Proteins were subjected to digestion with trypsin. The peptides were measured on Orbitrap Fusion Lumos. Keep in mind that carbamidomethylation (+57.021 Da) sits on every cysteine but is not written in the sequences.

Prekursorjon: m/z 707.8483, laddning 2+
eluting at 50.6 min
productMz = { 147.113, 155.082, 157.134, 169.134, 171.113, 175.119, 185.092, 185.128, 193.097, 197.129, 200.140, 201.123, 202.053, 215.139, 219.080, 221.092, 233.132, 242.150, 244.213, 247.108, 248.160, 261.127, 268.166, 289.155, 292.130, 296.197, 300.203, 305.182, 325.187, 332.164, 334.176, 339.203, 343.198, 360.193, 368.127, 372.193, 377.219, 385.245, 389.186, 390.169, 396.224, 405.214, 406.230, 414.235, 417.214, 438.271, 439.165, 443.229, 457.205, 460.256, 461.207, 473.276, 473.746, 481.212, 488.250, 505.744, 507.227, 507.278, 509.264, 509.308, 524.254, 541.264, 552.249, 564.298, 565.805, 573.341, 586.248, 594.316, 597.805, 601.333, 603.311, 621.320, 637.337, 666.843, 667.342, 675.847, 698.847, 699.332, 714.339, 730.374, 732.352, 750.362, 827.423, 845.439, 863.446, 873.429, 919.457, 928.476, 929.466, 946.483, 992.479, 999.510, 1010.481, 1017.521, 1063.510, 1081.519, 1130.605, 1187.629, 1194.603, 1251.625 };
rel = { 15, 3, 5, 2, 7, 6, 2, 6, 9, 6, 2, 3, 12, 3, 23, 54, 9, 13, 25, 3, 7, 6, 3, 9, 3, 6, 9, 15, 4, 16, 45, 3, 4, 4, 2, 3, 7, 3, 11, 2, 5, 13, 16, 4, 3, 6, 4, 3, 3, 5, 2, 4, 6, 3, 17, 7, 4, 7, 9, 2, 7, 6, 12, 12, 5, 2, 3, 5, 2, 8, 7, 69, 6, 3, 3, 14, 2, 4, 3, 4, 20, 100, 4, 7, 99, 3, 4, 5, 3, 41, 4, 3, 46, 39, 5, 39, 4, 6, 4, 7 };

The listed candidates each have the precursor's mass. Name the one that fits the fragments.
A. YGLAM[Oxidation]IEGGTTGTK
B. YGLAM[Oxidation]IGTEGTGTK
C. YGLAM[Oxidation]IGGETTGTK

A
Matching the b and y ions to the spectrum gives 20 for A, 17 for B and 18 for C.

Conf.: secure, 99%
What each peak is:
y8: 750.362
y9: 863.446
y7: 621.320
b2: 221.092
y10: 1010.481
b3: 334.176
y10-CH4SO: 946.483
y11: 1081.519
y11-CH4SO: 1017.521
internal AM[Oxidation]: 219.080
y8-H2O: 732.352
b5-CH4SO: 488.250
y4: 406.230
internal LAM[Oxidation]: 332.164
y1: 147.113
y3: 305.182
precursor-CH4SO 2+: 675.847
internal GLA: 242.150
b4: 405.214
b5: 552.249
y6: 564.298
internal GLAM[Oxidation]: 389.186
internal M[Oxidation]I-CO: 233.132
y11-CH4SO 2+: 509.264
a2: 193.097
b6-CH4SO: 601.333
a4: 377.219
y9-H2O: 845.439
y13: 1251.625
a5: 524.254
y7-H2O: 603.311
internal GL: 171.113
y2: 248.160
y5: 507.278
y10 2+: 505.744
internal M[Oxidation]I: 261.127
y13-CH4SO: 1187.629
y10-CH4SO 2+: 473.746
internal LA: 185.128
y11 2+: 541.264
y12-CH4SO 2+: 565.805
y11-H2O: 1063.510
internal LA-CO: 157.134
precursor-NH3 2+: 699.332
y10-H2O: 992.479
y12-CH4SO: 1130.605
b7-CH4SO: 730.374
y12: 1194.603
internal AM[Oxidation]IE: 461.207
internal M[Oxidation]IE: 390.169
precursor-H2O 2+: 698.847
y12 2+: 597.805